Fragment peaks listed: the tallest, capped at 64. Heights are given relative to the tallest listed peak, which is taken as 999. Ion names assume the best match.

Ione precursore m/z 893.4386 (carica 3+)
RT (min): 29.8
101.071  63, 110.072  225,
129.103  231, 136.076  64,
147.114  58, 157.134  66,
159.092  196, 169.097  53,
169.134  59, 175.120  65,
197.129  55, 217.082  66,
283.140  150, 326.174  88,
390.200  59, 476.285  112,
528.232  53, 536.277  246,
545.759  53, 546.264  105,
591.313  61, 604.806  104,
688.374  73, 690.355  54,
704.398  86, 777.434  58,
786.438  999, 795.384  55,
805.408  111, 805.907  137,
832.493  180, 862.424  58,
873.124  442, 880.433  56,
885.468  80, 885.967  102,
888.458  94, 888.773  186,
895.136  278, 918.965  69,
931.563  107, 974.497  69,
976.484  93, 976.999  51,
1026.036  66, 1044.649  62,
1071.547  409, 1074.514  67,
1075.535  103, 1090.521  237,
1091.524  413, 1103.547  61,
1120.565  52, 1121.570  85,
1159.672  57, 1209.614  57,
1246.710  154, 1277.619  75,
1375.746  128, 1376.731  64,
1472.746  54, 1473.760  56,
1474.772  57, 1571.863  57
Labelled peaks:
147.114	y1
390.200	y3
1090.521	y9
545.759	y9++
1120.565	b11
129.103	y1-H2O
1103.547	b11-NH3
157.134	a2
101.071	imm. Q
136.076	imm. Y
159.092	imm. W
Putative peptide: ALQTADKGYATPANWPNNDFLNEK
Estimated confidence: 60%
Measured neutral mass: 2677.294 Da

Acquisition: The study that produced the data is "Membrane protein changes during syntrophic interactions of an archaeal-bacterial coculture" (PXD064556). Species in the dataset: Nitratidesulfovibrio vulgaris str. Hildenborough and Methanococcus maripaludis S2. Digestion was done with trypsin. Mass spectrometer Orbitrap Exploris 480, fragmentation HCD.